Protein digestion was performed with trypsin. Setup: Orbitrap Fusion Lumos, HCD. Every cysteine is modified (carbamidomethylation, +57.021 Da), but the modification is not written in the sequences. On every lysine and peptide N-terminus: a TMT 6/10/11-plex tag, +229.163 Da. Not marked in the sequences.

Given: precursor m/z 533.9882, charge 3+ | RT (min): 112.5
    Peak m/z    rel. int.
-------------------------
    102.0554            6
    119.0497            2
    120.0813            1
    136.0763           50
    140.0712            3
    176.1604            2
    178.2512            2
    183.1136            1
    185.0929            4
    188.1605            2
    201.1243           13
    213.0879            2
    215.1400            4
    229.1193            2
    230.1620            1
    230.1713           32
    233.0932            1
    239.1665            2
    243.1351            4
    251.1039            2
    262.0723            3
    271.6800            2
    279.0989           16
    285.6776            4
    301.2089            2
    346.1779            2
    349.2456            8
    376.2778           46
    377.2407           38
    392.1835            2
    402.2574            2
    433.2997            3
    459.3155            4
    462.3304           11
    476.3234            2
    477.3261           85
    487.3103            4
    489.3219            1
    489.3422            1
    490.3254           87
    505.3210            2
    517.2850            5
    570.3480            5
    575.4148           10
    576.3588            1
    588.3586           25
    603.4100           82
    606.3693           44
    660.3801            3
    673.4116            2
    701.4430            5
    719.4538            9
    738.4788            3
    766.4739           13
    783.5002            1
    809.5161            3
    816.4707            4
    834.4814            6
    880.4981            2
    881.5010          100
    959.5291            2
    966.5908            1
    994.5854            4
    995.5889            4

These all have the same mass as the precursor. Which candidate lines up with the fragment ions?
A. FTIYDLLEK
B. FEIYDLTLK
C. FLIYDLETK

Option C. b and y ions that find a matching peak: 3 for A, 2 for B and 12 for C.

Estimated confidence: 0.99
Assigned peaks:
- 881.50: b5
- 490.33: b2
- 477.33: y2
- 603.41: b3
- 136.08: Y immonium
- 376.28: y1
- 606.37: y3
- 377.24: b1
- 230.17: cleaved tag
- 588.36: y3-18
- 279.10: int(YD)
- 766.47: b4
- 201.12: int(DL-28)
- 462.33: a2
- 575.41: a3
- 719.45: y4
- 349.25: a1
- 834.48: y5
- 102.06: E immonium
- 701.44: y4-18
- 215.14: int(LE-28)
- 459.32: y2-18
- 816.47: y5-18
- 243.14: int(LE)
- 995.59: b6 iso1
- 994.59: b6
- 738.48: a4
- 239.17: y2(2+)
- 251.10: int(YD-28)
- 392.18: int(IYD)
- 229.12: int(DL)
- 230.16: y2-18(2+)
- 966.59: a6
- 120.08: F immonium